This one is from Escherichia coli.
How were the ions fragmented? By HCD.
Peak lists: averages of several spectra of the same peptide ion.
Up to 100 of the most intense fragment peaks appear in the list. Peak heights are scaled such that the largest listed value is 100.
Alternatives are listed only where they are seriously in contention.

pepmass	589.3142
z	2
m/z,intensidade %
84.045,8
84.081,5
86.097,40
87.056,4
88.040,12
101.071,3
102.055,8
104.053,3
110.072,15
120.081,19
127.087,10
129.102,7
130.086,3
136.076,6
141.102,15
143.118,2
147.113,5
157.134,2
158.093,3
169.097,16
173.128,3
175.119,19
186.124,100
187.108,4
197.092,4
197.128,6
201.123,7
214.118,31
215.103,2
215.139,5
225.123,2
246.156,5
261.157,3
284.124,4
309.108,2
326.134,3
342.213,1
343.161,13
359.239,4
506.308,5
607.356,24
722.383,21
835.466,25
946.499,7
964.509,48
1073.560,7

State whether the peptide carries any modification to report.
None to report.

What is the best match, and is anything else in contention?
{"NVELDTFLAR": "secure"}

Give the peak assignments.
mz,ion
186.12,a2
964.51,y8
86.10,immonium L/I
214.12,b2
835.47,y7
607.36,y5
722.38,y6
175.12,y1
120.08,immonium F
343.16,b3
88.04,immonium D
102.06,immonium E
84.05,immonium E-H2O
946.50,y8-H2O
506.31,y4
246.16,y2
87.06,a1
359.24,y3
197.09,b2-NH3
261.16,int(FL)
326.13,b3-NH3
158.09,y1-NH3
342.21,y3-NH3

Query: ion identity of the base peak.
You are looking at a2 at m/z 186.124, which corresponds to the first 2 residues (NV), charge 1+, minus CO.

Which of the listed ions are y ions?
y1, y2, y3, y4, y5, y6, y7 and y8.

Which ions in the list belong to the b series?
b2 and b3.